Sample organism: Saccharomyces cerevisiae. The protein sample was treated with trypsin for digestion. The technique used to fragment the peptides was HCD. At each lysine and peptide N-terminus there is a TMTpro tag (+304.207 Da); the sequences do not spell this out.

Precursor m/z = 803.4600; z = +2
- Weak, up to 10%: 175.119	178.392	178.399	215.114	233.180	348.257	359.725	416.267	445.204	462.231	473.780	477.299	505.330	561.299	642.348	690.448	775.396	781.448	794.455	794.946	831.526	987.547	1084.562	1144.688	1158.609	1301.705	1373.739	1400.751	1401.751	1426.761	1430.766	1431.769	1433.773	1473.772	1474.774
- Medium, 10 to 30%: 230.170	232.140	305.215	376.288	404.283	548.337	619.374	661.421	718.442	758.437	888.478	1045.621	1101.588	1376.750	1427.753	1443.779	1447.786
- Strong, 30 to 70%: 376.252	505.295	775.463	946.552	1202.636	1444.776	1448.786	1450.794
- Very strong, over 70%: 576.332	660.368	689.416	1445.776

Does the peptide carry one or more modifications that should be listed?
No reportable modification.

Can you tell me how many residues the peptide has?
12 residues.

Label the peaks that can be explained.
175.119 (y1), 215.114 (y2-NH3), 232.140 (y2), 305.215 (whole tag), 376.288 (a1), 404.283 (b1), 445.204 (y4-NH3), 462.231 (y4), 505.330 (b2), 561.299 (y5), 619.374 (b3), 660.368 (y6), 690.448 (a4), 718.442 (b4), 775.396 (y7), 794.455 (precursor-H2O^2), 794.946 (precursor-NH3^2), 831.526 (b5), 888.478 (y8), 946.552 (b6), 987.547 (y9), 1045.621 (b7), 1084.562 (y10-NH3), 1101.588 (y10), 1144.688 (b8), 1202.636 (y11)

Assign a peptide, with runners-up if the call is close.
{"VTNVLDVVTEGR": "confident, 99%"}

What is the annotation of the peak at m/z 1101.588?
m/z 1101.588 is identified as y10, representing the last 10 residues (NVLDVVTEGR), charge 1+.